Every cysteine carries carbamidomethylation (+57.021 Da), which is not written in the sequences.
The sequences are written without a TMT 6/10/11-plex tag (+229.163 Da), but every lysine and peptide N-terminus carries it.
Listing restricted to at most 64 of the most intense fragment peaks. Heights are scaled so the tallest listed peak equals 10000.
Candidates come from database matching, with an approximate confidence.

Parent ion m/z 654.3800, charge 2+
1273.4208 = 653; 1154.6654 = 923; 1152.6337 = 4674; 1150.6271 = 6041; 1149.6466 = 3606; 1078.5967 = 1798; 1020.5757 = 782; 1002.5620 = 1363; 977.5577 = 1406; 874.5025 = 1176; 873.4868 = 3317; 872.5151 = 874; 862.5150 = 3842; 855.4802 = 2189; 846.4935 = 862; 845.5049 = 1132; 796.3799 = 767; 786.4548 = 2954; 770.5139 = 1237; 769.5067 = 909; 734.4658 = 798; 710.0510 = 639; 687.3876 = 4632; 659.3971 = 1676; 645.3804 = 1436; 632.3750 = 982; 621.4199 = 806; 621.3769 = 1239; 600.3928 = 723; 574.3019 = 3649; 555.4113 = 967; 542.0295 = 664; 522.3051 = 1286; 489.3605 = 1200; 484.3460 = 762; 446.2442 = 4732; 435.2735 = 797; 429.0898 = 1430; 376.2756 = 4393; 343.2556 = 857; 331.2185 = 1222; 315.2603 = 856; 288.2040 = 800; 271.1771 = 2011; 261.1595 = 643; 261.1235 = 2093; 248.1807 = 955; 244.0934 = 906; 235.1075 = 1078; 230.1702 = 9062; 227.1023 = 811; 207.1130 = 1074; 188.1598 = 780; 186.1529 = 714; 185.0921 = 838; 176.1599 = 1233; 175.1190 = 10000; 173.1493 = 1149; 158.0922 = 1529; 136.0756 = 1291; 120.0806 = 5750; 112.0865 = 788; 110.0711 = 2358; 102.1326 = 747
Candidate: TDQLVSFLR 99%
Monoisotopic mass: 1306.7448 Da | Bond coverage: 8 of 8 | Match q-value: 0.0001 | Protein match: Protein phosphatase 6, regulatory subunit 1 (Ppp6r1, A0ABK0LTU6) | Protein's organism: Rattus norvegicus | Order taken from the database: none
Fragment annotation: 112.09 R-NH3 immonium; 120.08 F immonium; 158.09 y1-NH3; 175.12 y1; 207.11 internal SF-CO; 230.17 tag ion; 235.11 internal SF; 244.09 internal DQ; 261.16 internal FL; 271.18 y2-NH3; 288.20 y2; 331.22 b1; 435.27 y3; 446.24 b2; 522.31 y4; 574.30 b3; 621.38 y5; 645.38 prec-H2O++; 659.40 a4; 687.39 b4; 734.47 y6; 786.45 b5; 855.48 b6-H2O; 862.52 y7; 873.49 b6; 977.56 y8; 1002.56 b7-H2O; 1020.58 b7

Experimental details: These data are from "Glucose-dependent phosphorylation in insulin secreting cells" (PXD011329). Sample: Rattus norvegicus. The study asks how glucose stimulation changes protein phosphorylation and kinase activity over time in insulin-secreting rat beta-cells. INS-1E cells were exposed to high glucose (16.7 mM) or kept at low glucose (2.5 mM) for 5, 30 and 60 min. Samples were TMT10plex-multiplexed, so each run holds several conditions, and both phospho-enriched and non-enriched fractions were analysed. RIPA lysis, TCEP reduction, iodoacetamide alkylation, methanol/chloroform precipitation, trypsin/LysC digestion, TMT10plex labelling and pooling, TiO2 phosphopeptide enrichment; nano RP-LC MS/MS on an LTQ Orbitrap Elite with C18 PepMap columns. Sample conditions: strain: INS-1E; material: cell lysate; medium: Krebs-Ringer bicarbonate HEPES buffer; multiplexed conditions: high glucose 16.7 mM and low glucose 2.5 mM at 5, 30 and 60 min. Enzyme: trypsin. Acquisition instrument: LTQ Orbitrap Elite.